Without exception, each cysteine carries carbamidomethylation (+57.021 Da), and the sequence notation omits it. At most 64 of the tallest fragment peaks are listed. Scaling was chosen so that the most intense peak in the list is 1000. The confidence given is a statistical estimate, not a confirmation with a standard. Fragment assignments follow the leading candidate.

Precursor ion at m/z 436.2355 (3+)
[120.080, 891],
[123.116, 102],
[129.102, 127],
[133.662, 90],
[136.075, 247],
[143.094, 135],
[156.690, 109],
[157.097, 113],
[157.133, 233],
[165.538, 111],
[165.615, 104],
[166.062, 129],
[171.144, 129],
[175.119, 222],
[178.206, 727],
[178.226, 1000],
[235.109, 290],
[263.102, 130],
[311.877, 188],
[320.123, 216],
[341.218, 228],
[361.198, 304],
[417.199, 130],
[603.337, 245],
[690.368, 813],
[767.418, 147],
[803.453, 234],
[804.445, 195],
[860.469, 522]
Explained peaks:
F immonium	120.080
a2	157.133
y1	175.119
int. DF-CO	235.109
int. DF	263.102
int. DFG	320.123
y2	361.198
y3	603.337
y4	690.368
y5	803.453
y6	860.469
Top hit: IADFGLSK[GG]WR - near certain, 99%
Chemical formula: C60H91N17O16; Bond coverage: 6 of 9; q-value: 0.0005; Source protein: Receptor-interacting serine/threonine-protein kinase 2 (RIPK2, O43353); Position in protein: 162-171; Organism: Homo sapiens; Measured neutral mass: 1305.685 Da; Order not shown by the fragments: I1-F4

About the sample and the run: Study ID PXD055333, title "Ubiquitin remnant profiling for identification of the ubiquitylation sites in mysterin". The sample originates from Homo sapiens. The sample: strain: HEK293T; material: cells; genotype: mysterin RING finger mutant (H4014N) overexpression; extract: K-ε-GG ubiquitin remnant peptide enrichment. The digestion used trypsin. Mass spectrometer: Orbitrap Fusion Lumos. Fragmentation method: HCD.